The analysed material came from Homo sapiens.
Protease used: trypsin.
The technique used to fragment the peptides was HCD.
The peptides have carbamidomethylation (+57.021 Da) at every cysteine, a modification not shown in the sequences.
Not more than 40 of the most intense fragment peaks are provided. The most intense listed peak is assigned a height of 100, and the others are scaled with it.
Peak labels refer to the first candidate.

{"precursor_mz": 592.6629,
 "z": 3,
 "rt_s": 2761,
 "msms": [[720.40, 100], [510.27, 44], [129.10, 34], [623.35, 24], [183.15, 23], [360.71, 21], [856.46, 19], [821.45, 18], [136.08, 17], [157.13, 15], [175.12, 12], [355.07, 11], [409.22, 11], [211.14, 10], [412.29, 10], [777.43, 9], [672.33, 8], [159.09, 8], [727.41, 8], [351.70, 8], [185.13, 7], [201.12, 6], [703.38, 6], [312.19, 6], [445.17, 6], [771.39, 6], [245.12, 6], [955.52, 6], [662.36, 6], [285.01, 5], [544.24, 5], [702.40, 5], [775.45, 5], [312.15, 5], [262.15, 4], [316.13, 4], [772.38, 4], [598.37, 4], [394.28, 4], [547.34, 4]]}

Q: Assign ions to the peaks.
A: y(1) 175.12; y(2) 262.15; y(3) 409.22; y(4) 510.27; y(5) 623.35; y(6) 720.40; y(6)++ 360.71; y(7) 821.45; b(2) 185.13; b(4) 412.29; b(5) 598.37; b(6) 727.41; b(7) 856.46; b(8) 955.52; y(2)-NH3 245.12; y(6)-H2O 702.40; y(6)-NH3 703.38; y(6)-H2O++ 351.70; b(4)-H2O 394.28; a(2) 157.13; int. PL-CO 183.15; int. VT 201.12; int. PL 211.14; int. TPL 312.19; int. WE 316.13; int. WEE 445.17; int. VWEE 544.24; W immonium 159.09

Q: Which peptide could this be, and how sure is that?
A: ALKVWEEVTPLTFSR - confident, 99%

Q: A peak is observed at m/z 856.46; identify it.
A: m/z 856.46 is b(7): the first 7 residues (ALKVWEE), charge 1+.

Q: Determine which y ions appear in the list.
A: y1, y2, y3, y4, y5, y6 and y7.

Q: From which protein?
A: Stromelysin-1 (MMP3, P08254), residues 137 to 151; the same sequence is also encoded elsewhere (other genes: 1).

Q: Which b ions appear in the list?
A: b2, b4, b5, b6, b7 and b8.